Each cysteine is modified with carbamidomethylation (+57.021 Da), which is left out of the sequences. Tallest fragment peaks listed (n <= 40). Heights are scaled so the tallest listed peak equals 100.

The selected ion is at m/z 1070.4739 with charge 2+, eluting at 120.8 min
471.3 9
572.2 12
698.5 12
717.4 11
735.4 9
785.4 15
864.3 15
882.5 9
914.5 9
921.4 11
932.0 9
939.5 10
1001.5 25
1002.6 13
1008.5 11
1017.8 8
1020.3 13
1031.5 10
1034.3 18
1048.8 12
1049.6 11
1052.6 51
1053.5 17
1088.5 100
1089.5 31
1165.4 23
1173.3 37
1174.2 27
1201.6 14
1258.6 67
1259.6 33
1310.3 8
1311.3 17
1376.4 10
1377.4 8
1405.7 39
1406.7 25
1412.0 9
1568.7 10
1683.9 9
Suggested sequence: TPEEDYFGISSESGMLYSK 99%
Monoisotopic mass: 2138.9354 Da; Error: -1.0 ppm; Cleavages seen: 11 of 18; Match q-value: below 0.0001; Precursor neutral mass: 2138.933 Da
What each peak is: 572.2 [b5], 698.5 [y6], 717.4 [b6-H2O], 735.4 [b6], 785.4 [y7], 864.3 [b7-H2O], 882.5 [b7], 914.5 [y8], 921.4 [b8-H2O], 939.5 [b8], 1001.5 [y9], 1002.6 [y9 iso1], 1020.3 [y18^2], 1052.6 [b9], 1053.5 [b9 iso1], 1088.5 [y10], 1089.5 [y10 iso1], 1201.6 [y11], 1258.6 [y12], 1259.6 [y12 iso1], 1405.7 [y13], 1406.7 [y13 iso1], 1568.7 [y14], 1683.9 [y15]

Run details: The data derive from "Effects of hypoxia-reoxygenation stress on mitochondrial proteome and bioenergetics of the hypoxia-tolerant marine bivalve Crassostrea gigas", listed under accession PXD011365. Sample from Magallana gigas. Sample conditions: material: gill mitochondria; extract: phosphoprotein-enriched mitochondrial proteins. Protein digestion was performed with trypsin. Peptides were fragmented with CID. Fragment tolerance: 0.5 m/z.